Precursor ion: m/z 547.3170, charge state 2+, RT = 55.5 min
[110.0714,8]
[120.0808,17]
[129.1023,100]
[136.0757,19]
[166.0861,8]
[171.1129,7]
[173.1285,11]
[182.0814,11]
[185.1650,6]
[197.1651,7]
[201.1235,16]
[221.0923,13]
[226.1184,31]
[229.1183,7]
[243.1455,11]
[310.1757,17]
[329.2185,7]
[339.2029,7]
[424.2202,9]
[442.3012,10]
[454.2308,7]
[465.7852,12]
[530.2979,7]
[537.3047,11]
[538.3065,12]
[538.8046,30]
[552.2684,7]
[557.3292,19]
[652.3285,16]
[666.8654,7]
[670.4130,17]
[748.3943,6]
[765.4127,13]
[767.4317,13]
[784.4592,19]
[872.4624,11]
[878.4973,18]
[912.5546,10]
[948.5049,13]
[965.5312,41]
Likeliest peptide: KSLLDLNKY - 0.99
Modifications: none
Elemental formula: C50H84N12O15
Share of listed intensity explained: 58%
Cleavages seen: 8 of 8
Organism: Homo sapiens
Measured neutral mass: 1092.619 Da
Order not fixed by the main ion series: none
Annotation: 136.0757: imm Y, 173.1285: internal SL-CO, 182.0814: y1, 201.1235: internal SL, 229.1183: internal LD, 243.1455: internal NK, 310.1757: y2, 329.2185: b3, 424.2202: y3, 442.3012: b4, 537.3047: y4, 538.3065: prec-H2O++, 538.8046: prec-NH3++, 557.3292: b5, 652.3285: y5, 670.4130: b6, 748.3943: y6-NH3, 765.4127: y6, 767.4317: b7-NH3, 784.4592: b7, 878.4973: y7, 912.5546: b8, 948.5049: y8-NH3, 965.5312: y8

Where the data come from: Species of origin: Homo sapiens. Recorded for this sample: extract: HLA-I bound peptides (immunoprecipitation). No protease was used to prepare these peptides. Acquisition: HCD on Orbitrap Fusion Lumos.